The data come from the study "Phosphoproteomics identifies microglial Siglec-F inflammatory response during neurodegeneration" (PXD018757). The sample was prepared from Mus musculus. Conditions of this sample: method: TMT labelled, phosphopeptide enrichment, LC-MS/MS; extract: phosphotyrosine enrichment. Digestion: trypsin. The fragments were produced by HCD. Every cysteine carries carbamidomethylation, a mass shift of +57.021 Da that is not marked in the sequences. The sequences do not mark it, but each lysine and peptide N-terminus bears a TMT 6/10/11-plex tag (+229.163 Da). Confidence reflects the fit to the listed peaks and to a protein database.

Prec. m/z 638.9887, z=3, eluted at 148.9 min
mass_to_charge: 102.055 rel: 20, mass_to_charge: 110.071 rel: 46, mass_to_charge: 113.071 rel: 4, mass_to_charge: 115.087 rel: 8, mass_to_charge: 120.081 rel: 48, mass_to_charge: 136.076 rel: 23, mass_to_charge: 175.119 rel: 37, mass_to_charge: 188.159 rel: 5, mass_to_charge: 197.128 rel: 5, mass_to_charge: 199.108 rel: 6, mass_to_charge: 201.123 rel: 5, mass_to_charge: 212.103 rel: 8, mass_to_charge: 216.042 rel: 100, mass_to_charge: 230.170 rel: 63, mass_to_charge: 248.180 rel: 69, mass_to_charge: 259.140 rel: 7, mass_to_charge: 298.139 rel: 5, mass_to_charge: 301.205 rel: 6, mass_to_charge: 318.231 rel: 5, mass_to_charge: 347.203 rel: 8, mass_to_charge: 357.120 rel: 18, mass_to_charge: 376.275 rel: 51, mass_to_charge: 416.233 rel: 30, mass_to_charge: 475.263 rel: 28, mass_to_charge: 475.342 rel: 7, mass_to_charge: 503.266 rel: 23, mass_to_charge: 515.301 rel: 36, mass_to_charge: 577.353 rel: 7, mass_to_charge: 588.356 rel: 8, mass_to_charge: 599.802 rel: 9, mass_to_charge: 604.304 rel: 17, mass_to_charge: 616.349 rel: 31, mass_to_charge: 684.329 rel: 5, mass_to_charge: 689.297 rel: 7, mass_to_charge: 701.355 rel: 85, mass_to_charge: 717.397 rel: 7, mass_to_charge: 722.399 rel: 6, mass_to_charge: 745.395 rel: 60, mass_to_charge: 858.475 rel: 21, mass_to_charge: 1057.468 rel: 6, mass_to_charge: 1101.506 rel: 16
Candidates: {"ADSIEIY(ph)IPEAQTR": 0.99}
Modifications: phosphorylation on Y7
Calculated monoisotopic mass: 1913.9339 Da
Precursor mass error: +5.4 ppm
Backbone bonds with an ion: 11 of 13
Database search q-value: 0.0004
Residues the ladder does not order: A11-T13
Explained peaks:
m/z 102.055: E immonium
m/z 136.076: Y immonium
m/z 175.119: y1
m/z 201.123: internal SI
m/z 216.042: Y(ph) immonium
m/z 230.170: intact tag
m/z 259.140: y2-17
m/z 298.139: internal PEA
m/z 301.205: b1
m/z 357.120: internal IY(ph)
m/z 416.233: b2
m/z 475.263: y4
m/z 503.266: b3
m/z 588.356: a4
m/z 604.304: y5
m/z 616.349: b4
m/z 684.329: y6-17
m/z 701.355: y6
m/z 717.397: a5
m/z 745.395: b5
m/z 858.475: b6
m/z 1057.468: y8
m/z 1101.506: b7